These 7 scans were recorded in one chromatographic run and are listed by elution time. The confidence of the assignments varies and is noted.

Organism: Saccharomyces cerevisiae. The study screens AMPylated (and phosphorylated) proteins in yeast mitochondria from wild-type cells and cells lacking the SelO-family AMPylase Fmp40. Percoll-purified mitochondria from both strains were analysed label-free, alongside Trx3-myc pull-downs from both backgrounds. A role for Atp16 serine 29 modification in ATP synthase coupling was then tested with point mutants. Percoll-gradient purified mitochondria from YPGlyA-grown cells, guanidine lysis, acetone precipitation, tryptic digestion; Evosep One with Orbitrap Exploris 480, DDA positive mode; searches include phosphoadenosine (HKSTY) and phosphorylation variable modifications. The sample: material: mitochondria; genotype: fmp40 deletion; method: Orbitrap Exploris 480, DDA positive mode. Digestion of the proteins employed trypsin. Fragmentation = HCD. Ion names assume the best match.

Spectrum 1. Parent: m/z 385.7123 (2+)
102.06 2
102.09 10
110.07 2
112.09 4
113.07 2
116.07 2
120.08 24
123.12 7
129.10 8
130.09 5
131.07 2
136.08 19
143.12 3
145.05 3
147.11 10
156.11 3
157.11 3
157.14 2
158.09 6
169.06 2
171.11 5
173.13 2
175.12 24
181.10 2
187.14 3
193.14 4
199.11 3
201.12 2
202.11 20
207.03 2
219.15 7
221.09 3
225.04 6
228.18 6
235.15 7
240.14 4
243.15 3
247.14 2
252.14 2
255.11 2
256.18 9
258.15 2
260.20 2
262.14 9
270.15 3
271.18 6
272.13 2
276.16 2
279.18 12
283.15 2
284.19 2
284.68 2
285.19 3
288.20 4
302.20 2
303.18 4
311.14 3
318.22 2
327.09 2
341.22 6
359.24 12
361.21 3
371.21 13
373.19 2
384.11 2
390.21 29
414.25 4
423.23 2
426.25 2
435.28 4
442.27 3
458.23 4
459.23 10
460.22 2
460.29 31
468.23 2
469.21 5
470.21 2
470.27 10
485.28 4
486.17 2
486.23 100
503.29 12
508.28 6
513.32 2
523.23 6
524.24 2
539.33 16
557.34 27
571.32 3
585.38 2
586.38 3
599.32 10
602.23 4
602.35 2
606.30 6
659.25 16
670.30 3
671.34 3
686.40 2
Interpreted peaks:
175.12: y1 +R
303.18: y2 +Q
390.21: y3 +S
503.29: y4 +L
169.06: b2 +(-17.03)-QG
157.11: y1-H2O
158.09: y1-NH3
373.19: y3-NH3
485.28: y4-H2O
243.15: y4-H2O++
240.14: a3
112.09: imm(R-NH3)
Suggested sequence: (-17.03)-QGVLSQR 90%
Protein: MICOS subunit MIC26 (MIC26, P50087)

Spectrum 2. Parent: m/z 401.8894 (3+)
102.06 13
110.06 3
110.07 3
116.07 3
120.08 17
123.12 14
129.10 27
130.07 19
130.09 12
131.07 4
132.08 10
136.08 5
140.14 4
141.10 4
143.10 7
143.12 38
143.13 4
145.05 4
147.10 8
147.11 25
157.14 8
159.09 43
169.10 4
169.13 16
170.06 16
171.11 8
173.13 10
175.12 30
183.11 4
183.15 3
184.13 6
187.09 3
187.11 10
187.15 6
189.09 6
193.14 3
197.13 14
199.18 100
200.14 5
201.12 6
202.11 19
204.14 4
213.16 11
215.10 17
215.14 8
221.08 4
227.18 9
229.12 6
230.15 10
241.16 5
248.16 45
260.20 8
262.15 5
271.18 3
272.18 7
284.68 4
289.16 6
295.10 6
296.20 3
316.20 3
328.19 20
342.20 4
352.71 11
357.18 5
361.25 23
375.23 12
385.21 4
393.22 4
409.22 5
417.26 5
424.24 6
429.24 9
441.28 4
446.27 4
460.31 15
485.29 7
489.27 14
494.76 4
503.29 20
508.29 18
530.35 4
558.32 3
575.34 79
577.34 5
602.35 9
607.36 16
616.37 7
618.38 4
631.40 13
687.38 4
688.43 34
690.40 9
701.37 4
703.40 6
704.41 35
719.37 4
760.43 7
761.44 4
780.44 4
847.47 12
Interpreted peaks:
147.11: y1 +K
417.26: y3 +NR
530.35: y4 +L
631.40: y5 +T
316.20: y5++
760.43: y6 +E
847.47: y7 +S
424.24: y7++
171.11: b2 +GL
129.10: y1-H2O
130.09: y1-NH3
143.12: a2
102.06: imm(E)
159.09: imm(W)
Suggested sequence: GLWSETLNRK 99%
Protein: Large ribosomal subunit protein bL28m (MRPL24, P36525)

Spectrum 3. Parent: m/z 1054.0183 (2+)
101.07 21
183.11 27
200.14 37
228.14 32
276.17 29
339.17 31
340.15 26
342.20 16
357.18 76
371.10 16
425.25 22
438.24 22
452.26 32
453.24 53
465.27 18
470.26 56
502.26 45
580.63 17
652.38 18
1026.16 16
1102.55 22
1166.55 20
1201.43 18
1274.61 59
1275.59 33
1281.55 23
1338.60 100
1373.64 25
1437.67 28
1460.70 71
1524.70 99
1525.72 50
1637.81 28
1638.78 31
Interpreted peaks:
276.17: y2 +TR
502.26: y4 +PE
1166.55: y10
1281.55: y11 +D
1338.60: y12 +G
1437.67: y13 +V
1524.70: y14 +S
1637.81: y15 +I
228.14: b2 +QV
357.18: b3 +E
470.26: b4 +L
1102.55: y10-CH4SO
1460.70: y14-CH4SO
339.17: b3-H2O
340.15: b3-NH3
452.26: b4-H2O
453.24: b4-NH3
652.38: b6-H2O
101.07: a1
200.14: a2
342.20: internal VEL
Suggested sequence: QVELISVGDTSSLM(+15.99)EPETR 99%
Protein: Glutamyl-tRNA(Gln) amidotransferase subunit B, mitochondrial (PET112, P33893)

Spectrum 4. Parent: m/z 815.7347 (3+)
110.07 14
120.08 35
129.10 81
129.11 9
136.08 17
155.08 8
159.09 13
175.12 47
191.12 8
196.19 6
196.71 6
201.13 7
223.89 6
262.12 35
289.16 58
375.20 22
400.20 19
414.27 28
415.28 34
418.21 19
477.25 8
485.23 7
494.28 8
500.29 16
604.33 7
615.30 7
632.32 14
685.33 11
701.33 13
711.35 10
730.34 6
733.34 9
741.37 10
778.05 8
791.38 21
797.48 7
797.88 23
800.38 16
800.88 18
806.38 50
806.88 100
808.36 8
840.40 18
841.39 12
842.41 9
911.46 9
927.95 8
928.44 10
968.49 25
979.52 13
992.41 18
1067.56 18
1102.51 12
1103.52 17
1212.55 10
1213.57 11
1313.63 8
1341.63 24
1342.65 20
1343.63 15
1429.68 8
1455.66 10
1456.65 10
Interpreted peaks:
175.12: y1 +R
711.35: y5
840.40: y6 +E
968.49: y7 +K
1067.56: y8 +V
741.37: y11++ +WEV
842.41: y13++ +SD
927.95: y15++ +NG
1102.51: y18++ +DSF
730.34: b13-H2O++
120.08: imm(F)
129.11: imm(R)
136.08: imm(Y)
159.09: imm(W)
928.44: y15++ 13C
Suggested sequence: IKDSFNGSDWEVVKEEMIYR 90%
Protein: Small ribosomal subunit protein mS42 (RSM26, P47141)

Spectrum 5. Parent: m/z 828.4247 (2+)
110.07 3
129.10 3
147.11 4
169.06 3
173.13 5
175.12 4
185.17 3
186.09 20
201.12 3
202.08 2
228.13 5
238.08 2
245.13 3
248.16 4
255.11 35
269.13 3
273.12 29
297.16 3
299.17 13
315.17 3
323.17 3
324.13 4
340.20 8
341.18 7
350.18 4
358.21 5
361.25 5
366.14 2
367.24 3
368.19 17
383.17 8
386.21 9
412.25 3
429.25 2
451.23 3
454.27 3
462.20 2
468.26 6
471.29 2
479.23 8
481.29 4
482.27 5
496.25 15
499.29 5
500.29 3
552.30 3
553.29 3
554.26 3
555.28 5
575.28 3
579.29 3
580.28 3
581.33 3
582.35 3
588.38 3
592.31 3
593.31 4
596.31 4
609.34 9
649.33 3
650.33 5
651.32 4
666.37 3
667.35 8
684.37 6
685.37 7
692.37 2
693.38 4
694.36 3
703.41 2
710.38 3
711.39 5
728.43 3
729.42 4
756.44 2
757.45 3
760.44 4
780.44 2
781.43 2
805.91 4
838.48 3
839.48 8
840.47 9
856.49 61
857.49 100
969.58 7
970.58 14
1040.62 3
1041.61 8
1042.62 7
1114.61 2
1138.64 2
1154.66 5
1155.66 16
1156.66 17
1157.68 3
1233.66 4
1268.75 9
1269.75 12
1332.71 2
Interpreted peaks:
175.12: y1 +R
1233.66: y11
1332.71: y12 +V
324.13: b3 +DAH
169.06: b2-H2O
110.07: imm(H)
Suggested sequence: DAHVDSVLTLGEPFR 60%

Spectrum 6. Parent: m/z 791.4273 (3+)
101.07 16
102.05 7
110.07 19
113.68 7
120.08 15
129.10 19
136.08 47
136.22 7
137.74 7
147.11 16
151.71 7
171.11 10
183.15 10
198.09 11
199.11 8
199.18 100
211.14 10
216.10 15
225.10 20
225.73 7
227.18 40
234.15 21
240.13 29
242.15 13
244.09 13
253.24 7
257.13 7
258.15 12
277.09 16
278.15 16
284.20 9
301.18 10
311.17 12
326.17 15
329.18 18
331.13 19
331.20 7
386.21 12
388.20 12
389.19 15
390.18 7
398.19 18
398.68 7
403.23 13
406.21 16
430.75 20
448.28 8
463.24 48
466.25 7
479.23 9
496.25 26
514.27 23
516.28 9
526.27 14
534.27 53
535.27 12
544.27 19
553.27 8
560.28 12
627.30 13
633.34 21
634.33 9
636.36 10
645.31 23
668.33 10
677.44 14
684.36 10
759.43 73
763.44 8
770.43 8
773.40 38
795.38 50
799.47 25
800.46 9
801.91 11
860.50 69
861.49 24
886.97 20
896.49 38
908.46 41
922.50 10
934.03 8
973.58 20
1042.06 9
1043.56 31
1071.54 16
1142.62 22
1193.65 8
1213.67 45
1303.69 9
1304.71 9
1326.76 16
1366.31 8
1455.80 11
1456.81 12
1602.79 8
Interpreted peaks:
147.11: y1 +K
234.15: y2 +S
448.28: y4 +TI
759.43: y7 +PVD
896.49: y8 +H
1043.56: y9 +F
1142.62: y10 +V
1213.67: y11 +A
1326.76: y12 +I
1455.80: y13 +E
1602.79: y14 +M(+15.99)
801.91: y14++
886.97: y16++ +GI
922.50: y17++ +A
227.18: b2 +LL
284.20: b3 +G
770.43: b9
129.10: y1-H2O
199.18: a2
198.09: internal GSA-H2O
216.10: internal GSA
240.13: internal LGS-H2O
242.15: internal AGI
258.15: internal LGS
329.18: internal LGSA
389.19: internal AGIM(+15.99)
102.05: imm(E)
110.07: imm(H)
120.08: imm(F)
Suggested sequence: LLGSASAGIM(+15.99)EIAVFHPVDTISK 99%
Protein: Mitochondrial GTP/GDP carrier protein 1 (GGC1, P38988)

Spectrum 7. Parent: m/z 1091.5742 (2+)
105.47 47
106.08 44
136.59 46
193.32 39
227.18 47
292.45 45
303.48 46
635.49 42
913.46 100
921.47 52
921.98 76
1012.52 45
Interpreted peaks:
913.46: y7
1012.52: y8 +V
921.47: y15++
227.18: b2 +IL
Suggested sequence: ILNPNYLNDLVHQMELQK 60%